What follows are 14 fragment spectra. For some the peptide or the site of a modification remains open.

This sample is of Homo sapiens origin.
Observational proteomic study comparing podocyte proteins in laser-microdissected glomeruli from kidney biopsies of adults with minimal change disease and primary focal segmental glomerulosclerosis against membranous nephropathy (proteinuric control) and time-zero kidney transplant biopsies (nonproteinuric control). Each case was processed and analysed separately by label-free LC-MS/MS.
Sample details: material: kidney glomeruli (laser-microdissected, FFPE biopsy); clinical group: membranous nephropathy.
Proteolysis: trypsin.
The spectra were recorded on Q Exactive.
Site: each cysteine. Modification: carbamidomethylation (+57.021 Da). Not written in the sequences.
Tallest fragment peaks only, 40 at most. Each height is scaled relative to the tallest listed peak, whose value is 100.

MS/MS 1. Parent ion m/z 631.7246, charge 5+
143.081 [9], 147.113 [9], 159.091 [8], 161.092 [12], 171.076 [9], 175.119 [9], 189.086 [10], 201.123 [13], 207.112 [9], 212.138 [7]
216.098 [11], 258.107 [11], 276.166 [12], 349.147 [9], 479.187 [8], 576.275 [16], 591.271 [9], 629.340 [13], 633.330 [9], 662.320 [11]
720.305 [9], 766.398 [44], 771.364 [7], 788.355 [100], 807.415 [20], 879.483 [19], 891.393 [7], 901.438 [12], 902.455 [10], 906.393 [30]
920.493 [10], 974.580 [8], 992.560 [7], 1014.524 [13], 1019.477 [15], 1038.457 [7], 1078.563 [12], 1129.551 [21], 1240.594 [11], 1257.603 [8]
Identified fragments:
mz,ion
147.113,y1+
807.415,y7+
920.493,y8+
1078.563,y10+
Candidates:
1. K(+14.02)VADALTNAVAHVDDM(+15.99)PNALSALSDLHAHK | outside chance
2. K(+14.02)VADALTNAVAHVDDMP(+15.99)NALSALSDLHAHK | outside chance

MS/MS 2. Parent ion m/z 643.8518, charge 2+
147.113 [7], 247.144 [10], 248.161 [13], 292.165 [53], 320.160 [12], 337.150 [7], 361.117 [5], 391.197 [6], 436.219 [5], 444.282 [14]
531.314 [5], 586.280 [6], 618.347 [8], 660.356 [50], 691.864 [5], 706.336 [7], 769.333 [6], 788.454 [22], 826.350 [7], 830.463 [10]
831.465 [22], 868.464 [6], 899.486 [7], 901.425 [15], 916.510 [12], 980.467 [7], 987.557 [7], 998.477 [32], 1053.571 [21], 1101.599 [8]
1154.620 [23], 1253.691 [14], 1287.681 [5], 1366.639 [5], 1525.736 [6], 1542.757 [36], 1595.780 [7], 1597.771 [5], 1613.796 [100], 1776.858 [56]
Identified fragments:
mz,ion
147.113,y1+
660.356,y6+
830.463,y8+
Candidates:
1. VSNK(+27.99)GLPSSIEK | uncertain

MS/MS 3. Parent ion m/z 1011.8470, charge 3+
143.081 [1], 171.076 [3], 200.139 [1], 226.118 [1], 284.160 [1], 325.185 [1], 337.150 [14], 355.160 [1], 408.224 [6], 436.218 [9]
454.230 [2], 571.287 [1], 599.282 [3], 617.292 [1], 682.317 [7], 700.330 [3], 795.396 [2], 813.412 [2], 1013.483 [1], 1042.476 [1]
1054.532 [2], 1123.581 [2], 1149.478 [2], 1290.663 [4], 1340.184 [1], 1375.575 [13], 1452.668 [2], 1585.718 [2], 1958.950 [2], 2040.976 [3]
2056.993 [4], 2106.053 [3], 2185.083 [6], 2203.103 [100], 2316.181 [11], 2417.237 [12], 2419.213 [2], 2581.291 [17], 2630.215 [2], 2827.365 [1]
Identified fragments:
mz,ion
226.118,int(PQ)
325.185,int(PQV)
337.150,b3-H2O+
355.160,b3+
436.218,b4-H2O+
454.230,b4+
599.282,b5-H2O+
617.292,b5+
700.330,b6-H2O+
813.412,b7-H2O+
1290.663,y22++
1340.184,y23++
2106.053,y18+
2185.083,y19-H2O+
2203.103,y19+
2316.181,y20+
2417.237,y21+
Candidates:
1. EPQVYTLPPSQEEMTK(+14.02)NQVSLTCLVK | outside chance
2. EPQVYTLPPSQE(+14.02)EMTKNQVSLTCLVK | outside chance
3. EPQVYTLPPSQEE(+14.02)MTKNQVSLTCLVK | outside chance

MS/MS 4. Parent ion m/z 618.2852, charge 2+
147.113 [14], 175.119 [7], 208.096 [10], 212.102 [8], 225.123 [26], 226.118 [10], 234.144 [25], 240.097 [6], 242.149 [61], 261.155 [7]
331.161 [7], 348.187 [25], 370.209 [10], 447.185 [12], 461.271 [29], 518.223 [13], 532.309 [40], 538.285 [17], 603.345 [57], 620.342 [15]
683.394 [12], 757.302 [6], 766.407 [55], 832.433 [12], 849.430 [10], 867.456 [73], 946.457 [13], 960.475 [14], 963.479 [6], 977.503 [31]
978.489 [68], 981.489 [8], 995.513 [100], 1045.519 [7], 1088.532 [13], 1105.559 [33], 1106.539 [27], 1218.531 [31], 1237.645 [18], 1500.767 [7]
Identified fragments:
mz,ion
147.113,y1+
212.102,b2+
261.155,y2+
757.302,b6+
Candidates:
1. (+26.02)-QGTCHFFANK | uncertain

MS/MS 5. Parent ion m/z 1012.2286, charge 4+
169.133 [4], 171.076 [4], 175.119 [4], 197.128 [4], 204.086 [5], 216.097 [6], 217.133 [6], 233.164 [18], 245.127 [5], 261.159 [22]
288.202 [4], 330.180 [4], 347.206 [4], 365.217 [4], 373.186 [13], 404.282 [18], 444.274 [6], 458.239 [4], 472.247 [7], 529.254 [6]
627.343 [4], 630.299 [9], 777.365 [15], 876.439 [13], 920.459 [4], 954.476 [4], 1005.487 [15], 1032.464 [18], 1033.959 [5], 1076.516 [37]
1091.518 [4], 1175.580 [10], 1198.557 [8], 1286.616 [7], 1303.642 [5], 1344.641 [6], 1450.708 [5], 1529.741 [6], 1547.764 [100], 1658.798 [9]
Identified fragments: none made
Candidates: not identified

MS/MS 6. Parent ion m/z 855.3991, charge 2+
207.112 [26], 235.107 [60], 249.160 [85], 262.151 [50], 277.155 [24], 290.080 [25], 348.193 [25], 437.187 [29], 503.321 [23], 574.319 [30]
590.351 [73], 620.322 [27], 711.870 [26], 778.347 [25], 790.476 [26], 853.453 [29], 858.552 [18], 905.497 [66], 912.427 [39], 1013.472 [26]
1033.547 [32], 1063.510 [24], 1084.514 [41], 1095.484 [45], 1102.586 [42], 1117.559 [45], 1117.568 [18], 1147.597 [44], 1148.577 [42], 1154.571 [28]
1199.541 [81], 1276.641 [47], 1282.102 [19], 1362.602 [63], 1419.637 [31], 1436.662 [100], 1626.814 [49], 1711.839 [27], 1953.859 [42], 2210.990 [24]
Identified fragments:
mz,ion
207.112,a2+
235.107,b2+
348.193,b3+
620.322,y5+
912.427,y7+
1013.472,y8+
1084.514,y9+
1199.541,y10+
1362.602,y11+
Candidates:
1. YALYDATYETK(+27.99)ESK | favoured
2. YALYDATYETKESK(+27.99) | outside chance

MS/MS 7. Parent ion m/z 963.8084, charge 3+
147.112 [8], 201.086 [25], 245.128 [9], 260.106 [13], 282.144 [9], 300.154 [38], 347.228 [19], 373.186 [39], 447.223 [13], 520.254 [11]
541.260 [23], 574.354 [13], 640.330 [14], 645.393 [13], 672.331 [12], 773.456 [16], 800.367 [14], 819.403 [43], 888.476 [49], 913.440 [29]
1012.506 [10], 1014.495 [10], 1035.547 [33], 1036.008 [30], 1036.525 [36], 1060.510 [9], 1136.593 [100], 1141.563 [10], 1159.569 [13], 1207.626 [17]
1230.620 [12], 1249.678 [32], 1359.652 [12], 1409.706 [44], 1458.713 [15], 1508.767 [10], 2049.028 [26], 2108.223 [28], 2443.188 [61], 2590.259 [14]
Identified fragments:
mz,ion
147.112,y1+
201.086,b2+
245.128,int(FP)
260.106,int(VC)
282.144,b3-H2O+
300.154,b3+
347.228,y3+
373.186,int(PFQ)
447.223,b4+
520.254,int(FPFQ)
574.354,y5+
645.393,y6+
773.456,y7+
819.403,b7+
888.476,y8+
1035.547,y9+
1036.008,y19++
1060.510,b10+
1136.593,y10+
1141.563,b11-H2O+
1159.569,b11+
1230.620,b12+
1249.678,y11+
1409.706,y12+
1508.767,y13+
2443.188,y22+
2590.259,y23+
Candidates:
1. EAVFPFQPGSVAEVCITFDQANLTVK, carrying a sodium ion in place of a proton (+21.982 Da) at an undetermined site | probable
Species: Homo sapiens

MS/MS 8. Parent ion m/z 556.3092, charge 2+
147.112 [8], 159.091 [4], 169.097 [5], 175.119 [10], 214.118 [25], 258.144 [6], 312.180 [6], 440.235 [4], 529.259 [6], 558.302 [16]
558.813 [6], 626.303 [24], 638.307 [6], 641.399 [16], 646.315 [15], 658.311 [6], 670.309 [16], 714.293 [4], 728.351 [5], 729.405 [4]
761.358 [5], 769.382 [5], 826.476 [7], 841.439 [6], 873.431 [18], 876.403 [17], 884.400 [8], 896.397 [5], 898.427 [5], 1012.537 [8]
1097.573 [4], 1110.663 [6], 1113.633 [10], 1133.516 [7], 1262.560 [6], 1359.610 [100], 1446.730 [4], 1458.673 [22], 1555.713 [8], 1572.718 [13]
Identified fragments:
mz,ion
147.112,y1+
258.144,a3+
641.399,y5+
826.476,y7+
1012.537,y9+
Candidates:
1. VGEANPK(+27.99)LQK | uncertain

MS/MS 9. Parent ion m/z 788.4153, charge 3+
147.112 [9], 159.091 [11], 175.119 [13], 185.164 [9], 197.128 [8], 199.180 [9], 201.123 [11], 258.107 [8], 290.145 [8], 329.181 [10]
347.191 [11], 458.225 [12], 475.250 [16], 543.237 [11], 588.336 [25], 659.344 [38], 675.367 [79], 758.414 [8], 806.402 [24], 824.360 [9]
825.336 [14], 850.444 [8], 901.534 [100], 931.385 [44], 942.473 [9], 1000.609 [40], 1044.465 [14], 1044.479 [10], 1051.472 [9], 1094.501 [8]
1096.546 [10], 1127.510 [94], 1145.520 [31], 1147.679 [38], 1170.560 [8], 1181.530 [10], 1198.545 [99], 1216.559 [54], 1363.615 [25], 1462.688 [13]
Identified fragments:
mz,ion
147.112,y1+
201.123,y2-NH3+
258.107,int(QE)
329.181,y3-H2O+
347.191,y3+
458.225,y4-NH3+
475.250,y4+
588.336,y5+
675.367,y6+
901.534,y8+
931.385,b8+
1000.609,y9+
1044.479,b9+
1127.510,b10-H2O+
1145.520,b10+
1147.679,y10+
1198.545,b11-H2O+
1216.559,b11+
1363.615,b12+
1462.688,b13+
Candidates:
1. NNNEK(+14.02)DMALTAFVLISLQEAK | favoured
2. NNNE(+14.02)KDMALTAFVLISLQEAK | outside chance
3. NNNEKD(+14.02)MALTAFVLISLQEAK | outside chance
Species: Homo sapiens

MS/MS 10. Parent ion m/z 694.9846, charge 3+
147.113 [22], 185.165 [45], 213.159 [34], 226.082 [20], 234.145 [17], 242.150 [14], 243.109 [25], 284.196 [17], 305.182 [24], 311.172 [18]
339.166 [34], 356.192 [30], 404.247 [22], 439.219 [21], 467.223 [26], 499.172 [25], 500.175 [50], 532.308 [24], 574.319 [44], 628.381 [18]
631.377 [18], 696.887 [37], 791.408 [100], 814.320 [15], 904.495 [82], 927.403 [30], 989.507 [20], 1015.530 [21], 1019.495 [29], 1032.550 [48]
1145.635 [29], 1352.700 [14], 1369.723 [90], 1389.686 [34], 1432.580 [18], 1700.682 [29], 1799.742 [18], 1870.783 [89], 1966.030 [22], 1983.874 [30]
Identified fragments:
mz,ion
147.113,y1+
185.165,a2+
213.159,b2+
284.196,b3+
439.219,y3+
814.320,y6+
927.403,y7+
1700.682,y13+
1799.742,y14+
1870.783,y15+
1983.874,y16+
Candidates:
1. VLAVNQENEHLMEDYEK, carrying a sodium ion in place of a proton (+21.982 Da) at an undetermined site | probable
Species: Homo sapiens

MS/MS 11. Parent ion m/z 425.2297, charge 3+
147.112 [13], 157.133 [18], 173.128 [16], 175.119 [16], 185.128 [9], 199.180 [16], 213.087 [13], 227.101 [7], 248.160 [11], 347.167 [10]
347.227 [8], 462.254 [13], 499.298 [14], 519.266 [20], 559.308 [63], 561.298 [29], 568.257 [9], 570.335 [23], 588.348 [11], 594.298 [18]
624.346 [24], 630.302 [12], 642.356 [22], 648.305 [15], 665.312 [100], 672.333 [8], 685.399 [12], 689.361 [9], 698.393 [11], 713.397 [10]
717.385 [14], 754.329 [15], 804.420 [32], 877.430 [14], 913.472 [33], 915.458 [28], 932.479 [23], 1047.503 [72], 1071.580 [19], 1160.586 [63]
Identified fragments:
mz,ion
175.119,y1+
199.180,a2+
499.298,y4-H2O+
570.335,y5-H2O+
588.348,y5+
717.385,y6+
804.420,y7+
915.458,y8-NH3+
932.479,y8+
1047.503,y9+
1160.586,y10+
Candidates:
1. ILDQSEAEK(+14.02)AR | favoured
2. ILDQSEAE(+14.02)KAR | outside chance
Species: Homo sapiens

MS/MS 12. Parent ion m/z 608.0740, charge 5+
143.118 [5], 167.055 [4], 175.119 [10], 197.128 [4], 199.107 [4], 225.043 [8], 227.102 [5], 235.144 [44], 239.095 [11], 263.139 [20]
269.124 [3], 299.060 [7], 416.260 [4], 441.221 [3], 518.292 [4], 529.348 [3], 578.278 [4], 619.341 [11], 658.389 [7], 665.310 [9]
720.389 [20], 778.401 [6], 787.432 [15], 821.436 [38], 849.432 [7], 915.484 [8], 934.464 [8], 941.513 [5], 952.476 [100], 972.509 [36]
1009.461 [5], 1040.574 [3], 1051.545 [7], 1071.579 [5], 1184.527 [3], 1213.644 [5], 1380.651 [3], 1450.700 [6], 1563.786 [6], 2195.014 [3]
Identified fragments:
mz,ion
143.118,imm(K(ac))
175.119,y1+
441.221,y3+
578.278,y4+
665.310,y5+
778.401,y6+
849.432,y7+
1009.461,y8+
2195.014,y17+
Candidates:
1. EGTCPEAPTDECKPVK(+42.01)WCALSHHER | outside chance
2. EGTCPEAPTDECK(+42.01)PVKWCALSHHER | outside chance

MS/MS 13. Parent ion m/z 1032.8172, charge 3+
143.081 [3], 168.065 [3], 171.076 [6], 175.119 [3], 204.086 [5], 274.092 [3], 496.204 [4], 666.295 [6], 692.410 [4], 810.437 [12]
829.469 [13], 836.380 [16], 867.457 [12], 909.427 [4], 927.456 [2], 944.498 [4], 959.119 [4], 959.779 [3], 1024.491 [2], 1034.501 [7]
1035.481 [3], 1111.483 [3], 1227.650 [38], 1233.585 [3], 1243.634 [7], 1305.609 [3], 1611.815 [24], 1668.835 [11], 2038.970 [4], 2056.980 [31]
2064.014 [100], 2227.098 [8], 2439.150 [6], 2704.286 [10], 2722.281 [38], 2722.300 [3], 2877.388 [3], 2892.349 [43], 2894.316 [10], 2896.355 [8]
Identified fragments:
mz,ion
143.081,int(P(+15.99)G-CO)
171.076,int(P(+15.99)G)
175.119,y1+
496.204,int(P(+15.99)P(+15.99)GPD)
692.410,y6+
829.469,y7+
944.498,y8+
1227.650,y11+
1611.815,y15+
1668.835,y16+
2038.970,y20-H2O+
2056.980,y20+
2227.098,y22+
2439.150,y24+
2704.286,y27-H2O+
2722.281,y27+
2892.349,y29+
Candidates:
1. GFP(+15.99)GP(+15.99)P(+15.99)GPDGLP(+15.99)GSMGP(+15.99)P(+15.99)GTPSVDHGFLVTR | outside chance

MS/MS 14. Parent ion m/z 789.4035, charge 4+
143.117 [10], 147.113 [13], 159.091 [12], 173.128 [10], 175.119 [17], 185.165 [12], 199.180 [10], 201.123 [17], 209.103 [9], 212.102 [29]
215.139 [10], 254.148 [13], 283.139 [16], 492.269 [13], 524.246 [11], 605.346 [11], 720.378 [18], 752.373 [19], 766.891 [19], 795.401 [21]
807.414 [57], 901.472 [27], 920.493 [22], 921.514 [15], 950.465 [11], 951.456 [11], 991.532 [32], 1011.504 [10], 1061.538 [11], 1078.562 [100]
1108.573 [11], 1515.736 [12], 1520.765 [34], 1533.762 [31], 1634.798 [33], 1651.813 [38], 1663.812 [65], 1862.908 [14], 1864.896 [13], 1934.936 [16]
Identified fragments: none made
Candidates: unknown